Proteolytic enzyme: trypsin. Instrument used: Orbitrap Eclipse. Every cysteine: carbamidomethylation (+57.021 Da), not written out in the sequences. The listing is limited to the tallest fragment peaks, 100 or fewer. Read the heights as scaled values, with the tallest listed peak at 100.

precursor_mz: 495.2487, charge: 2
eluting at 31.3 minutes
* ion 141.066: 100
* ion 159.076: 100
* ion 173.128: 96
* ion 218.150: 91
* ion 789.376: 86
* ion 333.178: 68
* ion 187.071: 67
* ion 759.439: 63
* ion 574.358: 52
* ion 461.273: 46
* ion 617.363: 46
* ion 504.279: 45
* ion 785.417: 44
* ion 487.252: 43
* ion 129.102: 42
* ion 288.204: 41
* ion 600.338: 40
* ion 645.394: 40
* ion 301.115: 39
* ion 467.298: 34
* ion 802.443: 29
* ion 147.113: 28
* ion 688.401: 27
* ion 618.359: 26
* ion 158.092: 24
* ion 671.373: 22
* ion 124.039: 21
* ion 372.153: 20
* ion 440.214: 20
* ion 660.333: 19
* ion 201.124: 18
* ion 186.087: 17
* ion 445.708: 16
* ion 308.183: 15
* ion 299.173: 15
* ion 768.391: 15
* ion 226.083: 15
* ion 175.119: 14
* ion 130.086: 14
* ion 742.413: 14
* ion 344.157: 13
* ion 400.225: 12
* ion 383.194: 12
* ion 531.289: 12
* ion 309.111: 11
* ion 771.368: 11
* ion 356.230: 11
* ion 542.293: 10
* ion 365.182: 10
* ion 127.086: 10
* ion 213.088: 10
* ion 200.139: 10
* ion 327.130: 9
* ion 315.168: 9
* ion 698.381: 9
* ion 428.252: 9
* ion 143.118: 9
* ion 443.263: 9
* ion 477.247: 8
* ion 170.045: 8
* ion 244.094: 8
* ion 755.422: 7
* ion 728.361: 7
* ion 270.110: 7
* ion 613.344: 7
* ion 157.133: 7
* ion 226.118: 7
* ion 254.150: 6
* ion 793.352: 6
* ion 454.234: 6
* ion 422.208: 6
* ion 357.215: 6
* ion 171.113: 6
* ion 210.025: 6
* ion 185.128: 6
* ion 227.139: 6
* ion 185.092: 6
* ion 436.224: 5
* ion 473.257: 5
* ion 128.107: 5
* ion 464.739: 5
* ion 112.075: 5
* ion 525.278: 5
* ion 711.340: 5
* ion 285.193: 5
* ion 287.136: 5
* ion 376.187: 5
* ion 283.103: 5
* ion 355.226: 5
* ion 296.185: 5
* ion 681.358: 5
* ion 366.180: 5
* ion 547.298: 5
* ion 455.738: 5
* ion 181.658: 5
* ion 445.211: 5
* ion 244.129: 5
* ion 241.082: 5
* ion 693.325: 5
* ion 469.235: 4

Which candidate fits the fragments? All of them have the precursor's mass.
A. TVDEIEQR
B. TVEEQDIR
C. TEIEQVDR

Candidate B. b and y ion matches: 3 for A, 6 for B and 1 for C.

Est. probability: 0.99
Assigned peaks: y1-NH3 at 158.092 | a2 at 173.128 | y1 at 175.119 | b2 at 201.124 | y2 at 288.204 | y4 at 531.289 | y5 at 660.333 | y6-H2O at 771.368 | y6 at 789.376